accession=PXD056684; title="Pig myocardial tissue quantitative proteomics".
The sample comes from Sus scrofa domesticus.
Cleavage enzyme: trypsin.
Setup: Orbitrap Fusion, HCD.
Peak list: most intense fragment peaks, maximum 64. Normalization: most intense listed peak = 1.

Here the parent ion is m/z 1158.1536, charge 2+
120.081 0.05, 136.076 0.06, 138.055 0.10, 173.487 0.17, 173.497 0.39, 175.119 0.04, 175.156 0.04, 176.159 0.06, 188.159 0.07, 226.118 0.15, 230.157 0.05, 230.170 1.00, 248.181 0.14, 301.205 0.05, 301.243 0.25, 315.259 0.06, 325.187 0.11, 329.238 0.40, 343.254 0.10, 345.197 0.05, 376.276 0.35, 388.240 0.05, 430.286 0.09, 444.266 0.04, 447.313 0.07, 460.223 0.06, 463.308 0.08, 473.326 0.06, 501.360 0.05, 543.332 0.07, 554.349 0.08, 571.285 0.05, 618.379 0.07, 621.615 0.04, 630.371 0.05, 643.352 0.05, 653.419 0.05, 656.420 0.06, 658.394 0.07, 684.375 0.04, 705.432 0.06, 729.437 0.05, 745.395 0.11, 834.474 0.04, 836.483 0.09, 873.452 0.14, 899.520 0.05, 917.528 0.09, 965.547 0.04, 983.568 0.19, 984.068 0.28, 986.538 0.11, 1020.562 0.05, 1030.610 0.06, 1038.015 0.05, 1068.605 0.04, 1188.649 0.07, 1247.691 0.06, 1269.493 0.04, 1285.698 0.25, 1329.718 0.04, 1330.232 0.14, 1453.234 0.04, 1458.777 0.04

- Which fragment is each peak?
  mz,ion
376.28,y1 +K(+229.16)
463.31,y2 +S
705.43,y4 +EL
834.47,y5 +E
1020.56,y6 +W
1188.65,y8 +PA
1285.70,y9 +P
643.35,y9(2+)
329.24,b1 +(+229.16)-V
554.35,b3 +PQ
653.42,b4 +V
917.53,b6 +YT
1030.61,b7 +L
899.52,b6-H2O
301.24,a1
325.19,internal PQV
136.08,imm Y
230.17,tag ion

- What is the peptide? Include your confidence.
  (+229.16)-VPQVYTLPPAWEELSK(+229.16)
Reliability: 99%

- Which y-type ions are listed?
  y1, y2, y4, y5, y6, y8 and y9.

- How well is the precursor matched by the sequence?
  The error is -2.3 ppm relative to the theoretical m/z of 1158.1562.

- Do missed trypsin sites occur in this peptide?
  Zero.

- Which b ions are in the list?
  b1, b3, b4, b6 and b7.